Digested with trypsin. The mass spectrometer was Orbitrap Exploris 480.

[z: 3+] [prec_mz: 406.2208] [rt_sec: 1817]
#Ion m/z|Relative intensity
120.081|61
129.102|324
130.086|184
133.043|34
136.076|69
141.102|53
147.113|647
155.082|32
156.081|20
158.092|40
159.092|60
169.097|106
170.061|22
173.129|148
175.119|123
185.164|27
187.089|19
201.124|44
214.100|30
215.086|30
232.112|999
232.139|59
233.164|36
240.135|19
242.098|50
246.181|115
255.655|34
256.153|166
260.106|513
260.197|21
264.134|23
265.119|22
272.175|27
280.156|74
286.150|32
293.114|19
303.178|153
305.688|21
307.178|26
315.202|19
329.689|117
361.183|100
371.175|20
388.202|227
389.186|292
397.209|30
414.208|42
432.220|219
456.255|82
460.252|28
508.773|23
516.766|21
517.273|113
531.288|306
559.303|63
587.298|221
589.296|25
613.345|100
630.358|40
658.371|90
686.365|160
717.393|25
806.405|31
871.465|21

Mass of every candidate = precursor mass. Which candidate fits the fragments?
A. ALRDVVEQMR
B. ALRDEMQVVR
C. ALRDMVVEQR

Option C.

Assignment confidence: confident, 99%
Fragment matches:
ion	m/z
y1-NH3	158.092
y1	175.119
y2-NH3	286.150
y2	303.178
y3-H2O	414.208
y3	432.220
b4	456.255
y8²⁺	516.766
y4	531.288
a5	559.303
b5	587.298
y5	630.358
a6	658.371
b6	686.365